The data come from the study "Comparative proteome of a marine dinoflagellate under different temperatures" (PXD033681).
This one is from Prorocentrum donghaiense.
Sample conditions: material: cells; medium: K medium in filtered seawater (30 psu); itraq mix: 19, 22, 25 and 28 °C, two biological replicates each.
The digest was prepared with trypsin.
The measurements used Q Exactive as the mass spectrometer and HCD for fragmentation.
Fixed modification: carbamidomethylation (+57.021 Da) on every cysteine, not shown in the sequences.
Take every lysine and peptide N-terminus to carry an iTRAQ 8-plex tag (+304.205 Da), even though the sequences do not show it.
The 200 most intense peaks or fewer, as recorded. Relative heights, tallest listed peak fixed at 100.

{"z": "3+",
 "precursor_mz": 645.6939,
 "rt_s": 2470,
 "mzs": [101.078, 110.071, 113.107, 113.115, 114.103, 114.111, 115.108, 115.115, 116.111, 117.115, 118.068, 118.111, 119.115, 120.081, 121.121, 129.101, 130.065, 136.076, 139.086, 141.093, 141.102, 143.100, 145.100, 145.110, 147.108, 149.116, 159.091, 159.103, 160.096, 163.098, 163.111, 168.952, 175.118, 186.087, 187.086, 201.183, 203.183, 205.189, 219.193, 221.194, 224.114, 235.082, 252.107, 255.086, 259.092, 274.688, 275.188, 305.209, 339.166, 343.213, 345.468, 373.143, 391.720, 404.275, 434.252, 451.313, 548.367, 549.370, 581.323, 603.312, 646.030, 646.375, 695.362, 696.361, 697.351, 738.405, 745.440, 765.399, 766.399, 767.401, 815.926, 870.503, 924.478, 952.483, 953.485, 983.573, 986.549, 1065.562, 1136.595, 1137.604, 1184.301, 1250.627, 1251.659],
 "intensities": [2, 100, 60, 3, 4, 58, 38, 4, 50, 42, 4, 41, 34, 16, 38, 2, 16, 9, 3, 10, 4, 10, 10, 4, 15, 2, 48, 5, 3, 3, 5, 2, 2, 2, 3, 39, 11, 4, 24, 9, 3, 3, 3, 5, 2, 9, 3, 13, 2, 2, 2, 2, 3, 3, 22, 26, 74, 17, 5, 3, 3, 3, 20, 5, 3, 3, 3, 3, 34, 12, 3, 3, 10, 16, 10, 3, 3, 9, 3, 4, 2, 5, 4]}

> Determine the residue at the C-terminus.
Lysine [K].

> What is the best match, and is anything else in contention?
EFNAWLANHPK
P(correct): 99%

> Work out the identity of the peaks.
y(1) (451.313), y(2) (548.367), y(2) 2+ (274.688), y(3) 2+ (343.213), y(5) (870.503), y(6) (983.573), b(1) (434.252), b(2) (581.323), b(3) (695.362), b(4) (766.399), b(5) (952.483), b(6) (1065.562), b(7) (1136.595), b(8) (1250.627), y(4)-NH3 2+ (391.720), a(4) (738.405), a(5) (924.478), internal NA (186.087), internal NH-CO (224.114), internal NH (252.107), imm H (110.071), imm W (159.091), whole tag (305.209), tag reporter (113.107), tag reporter (113.115), tag reporter (114.103), tag reporter (114.111), tag reporter (115.108), tag reporter (115.115), tag reporter (116.111), tag reporter (117.115), tag reporter (118.111), tag reporter (119.115), tag reporter (121.121), imm W isotope (160.096), y(2) 2+ isotope (275.188), y(2) isotope (549.370), b(3) isotope (696.361), b(4) isotope (767.401), b(5) isotope (953.485), b(7) isotope (1137.604)

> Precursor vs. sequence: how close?
Error -1.3 ppm vs. calculated m/z 645.6947.

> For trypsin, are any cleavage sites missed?
None.

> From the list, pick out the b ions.
b1, b2, b3, b4, b5, b6, b7 and b8.

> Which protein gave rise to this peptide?
Caffeoyl-CoA O-methyltransferase (PCOR1329_LOCUS10927, A0ABN9QDI3, Prorocentrum cordatum), residues 307 to 317 (other genes whose proteins hold it: 1).